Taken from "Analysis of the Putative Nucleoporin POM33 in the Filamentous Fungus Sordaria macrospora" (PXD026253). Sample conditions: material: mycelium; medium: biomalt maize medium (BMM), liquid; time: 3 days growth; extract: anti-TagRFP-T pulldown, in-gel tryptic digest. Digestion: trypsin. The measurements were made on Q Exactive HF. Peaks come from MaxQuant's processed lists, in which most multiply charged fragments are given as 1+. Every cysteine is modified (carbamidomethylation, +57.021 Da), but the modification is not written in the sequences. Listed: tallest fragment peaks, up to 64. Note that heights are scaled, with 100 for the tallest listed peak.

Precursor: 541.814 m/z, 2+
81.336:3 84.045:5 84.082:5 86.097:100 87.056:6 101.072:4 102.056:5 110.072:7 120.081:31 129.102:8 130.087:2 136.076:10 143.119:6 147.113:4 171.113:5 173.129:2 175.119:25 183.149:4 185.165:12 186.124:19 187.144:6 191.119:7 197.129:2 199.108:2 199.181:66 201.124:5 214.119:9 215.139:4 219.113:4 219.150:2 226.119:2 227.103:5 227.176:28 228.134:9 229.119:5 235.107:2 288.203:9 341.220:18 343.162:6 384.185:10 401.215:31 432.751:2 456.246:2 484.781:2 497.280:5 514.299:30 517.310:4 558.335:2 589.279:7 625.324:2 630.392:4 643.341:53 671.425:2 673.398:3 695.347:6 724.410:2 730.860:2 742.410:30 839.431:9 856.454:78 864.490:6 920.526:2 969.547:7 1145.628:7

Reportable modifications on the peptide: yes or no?
No, there is none to report.

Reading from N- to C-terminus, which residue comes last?
R, that is, arginine.

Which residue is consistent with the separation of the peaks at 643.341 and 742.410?
The step is 99.069; valine (V) has residue mass 99.068 and matches it.

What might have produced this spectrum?
  LLNVEIPER	confident

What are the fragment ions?
86.097 imm L/I, 856.454 y7, 199.181 a2, 643.341 y5, 401.215 y3, 514.299 y4, 742.410 y6, 227.176 b2, 175.119 y1, 186.124 internal NV-28, 341.220 b3, 384.185 y3-17, 839.431 y7-17, 228.134 internal LN, 214.119 internal NV, 969.547 y8, 87.056 imm N, 343.162 internal NVE, 229.119 internal VE, 227.103 internal PE, 102.056 imm E, 84.045 imm E-18, 201.124 internal VE-28, 456.246 internal LNVE, 199.108 internal PE-28

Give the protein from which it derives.
NADH-quinone oxidoreductase subunit D domain-containing protein (SMACR_05824, A0A8S8ZMT9), residues 173 to 181.